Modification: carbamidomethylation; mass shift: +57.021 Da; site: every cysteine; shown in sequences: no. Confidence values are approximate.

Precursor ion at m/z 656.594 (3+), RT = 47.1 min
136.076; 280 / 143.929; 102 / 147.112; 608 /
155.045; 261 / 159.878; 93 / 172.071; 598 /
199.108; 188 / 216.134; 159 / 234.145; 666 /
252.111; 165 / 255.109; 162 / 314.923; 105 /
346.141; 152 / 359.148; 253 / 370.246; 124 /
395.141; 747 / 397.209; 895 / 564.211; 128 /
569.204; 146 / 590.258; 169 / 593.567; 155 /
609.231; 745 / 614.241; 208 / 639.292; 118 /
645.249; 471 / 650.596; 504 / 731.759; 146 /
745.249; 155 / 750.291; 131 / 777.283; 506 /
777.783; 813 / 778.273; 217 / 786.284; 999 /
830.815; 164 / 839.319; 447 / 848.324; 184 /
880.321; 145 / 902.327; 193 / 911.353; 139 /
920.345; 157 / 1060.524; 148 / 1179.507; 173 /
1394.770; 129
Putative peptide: GNTSLYDHNNNTSDYSK and a calcium ion in place of two protons (+37.947 Da), position not fixed by the fragments
Confidence: low
Identified fragments: 147.112 = y1, 234.145 = y2, 397.209 = y3, 199.108 = y3++, 1179.507 = y10, 590.258 = y10++, 848.324 = y14++, 172.071 = b2, 786.284 = b14++, 216.134 = y2-H2O, 839.319 = y14-H2O++, 155.045 = b2-NH3, 255.109 = b3-H2O, 569.204 = b10-NH3++, 777.283 = b14-H2O++, 777.783 = b14-NH3++, 902.327 = b16-H2O++, 650.596 = prec-H2O+++, 252.111 = int HN, 136.076 = imm Y

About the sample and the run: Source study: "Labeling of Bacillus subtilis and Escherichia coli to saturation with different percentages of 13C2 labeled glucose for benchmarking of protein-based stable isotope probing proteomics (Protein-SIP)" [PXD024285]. Species listed for the study: Escherichia coli and Bacillus subtilis subsp. subtilis 6051-HGW. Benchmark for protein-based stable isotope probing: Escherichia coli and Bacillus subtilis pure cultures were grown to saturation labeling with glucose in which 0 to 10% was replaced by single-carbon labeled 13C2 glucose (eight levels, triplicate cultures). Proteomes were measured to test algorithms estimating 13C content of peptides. Sample conditions: strain: K12; material: cells; medium: M9 minimal medium with glucose; treatment: glucose-2-13C labeling; dose: 0% 13C2 glucose (natural abundance). enzyme=trypsin. Fragmentation was carried out by HCD, with Q Exactive Plus as the instrument.